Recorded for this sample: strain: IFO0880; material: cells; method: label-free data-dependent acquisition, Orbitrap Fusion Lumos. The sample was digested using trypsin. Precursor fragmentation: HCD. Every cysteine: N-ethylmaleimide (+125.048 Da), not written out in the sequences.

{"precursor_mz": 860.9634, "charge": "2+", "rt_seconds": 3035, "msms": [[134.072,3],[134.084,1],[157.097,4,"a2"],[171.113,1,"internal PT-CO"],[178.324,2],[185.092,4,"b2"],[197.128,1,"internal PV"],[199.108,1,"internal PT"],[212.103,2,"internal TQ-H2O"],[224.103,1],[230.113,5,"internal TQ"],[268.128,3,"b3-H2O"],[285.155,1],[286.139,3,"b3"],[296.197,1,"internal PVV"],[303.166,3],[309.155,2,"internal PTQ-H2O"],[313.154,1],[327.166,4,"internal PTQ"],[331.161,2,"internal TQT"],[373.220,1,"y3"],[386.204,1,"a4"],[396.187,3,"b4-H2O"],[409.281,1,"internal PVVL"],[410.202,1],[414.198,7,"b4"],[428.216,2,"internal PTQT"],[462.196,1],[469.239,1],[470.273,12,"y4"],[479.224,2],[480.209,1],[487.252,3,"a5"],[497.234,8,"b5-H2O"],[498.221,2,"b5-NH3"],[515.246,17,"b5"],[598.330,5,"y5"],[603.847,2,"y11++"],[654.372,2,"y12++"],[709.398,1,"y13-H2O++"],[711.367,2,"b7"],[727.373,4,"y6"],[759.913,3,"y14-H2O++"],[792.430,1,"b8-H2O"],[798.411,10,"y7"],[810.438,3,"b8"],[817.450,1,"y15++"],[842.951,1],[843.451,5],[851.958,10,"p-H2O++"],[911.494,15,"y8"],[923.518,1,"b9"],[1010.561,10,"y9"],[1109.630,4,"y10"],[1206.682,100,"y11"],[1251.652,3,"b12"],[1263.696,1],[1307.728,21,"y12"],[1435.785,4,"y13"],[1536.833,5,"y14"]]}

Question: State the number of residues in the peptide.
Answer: Peptide length = 16 residues.

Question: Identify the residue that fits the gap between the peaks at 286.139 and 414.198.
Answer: Gap: 128.059 | Match: glutamine (Q) | Residue mass: 128.059

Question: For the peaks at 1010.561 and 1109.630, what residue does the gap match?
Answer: They sit 99.069 apart, and that matches valine (V) (residue mass 99.068).

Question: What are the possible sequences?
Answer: {"SPTQTPVVLAEQPPTR": "99%"}

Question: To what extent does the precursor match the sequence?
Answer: From the calculated m/z, 860.9651, an error of -1.9 ppm follows.

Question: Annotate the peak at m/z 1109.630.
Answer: m/z 1109.630, ion y10, the last 10 residues (VVLAEQPPTR), charge 1+.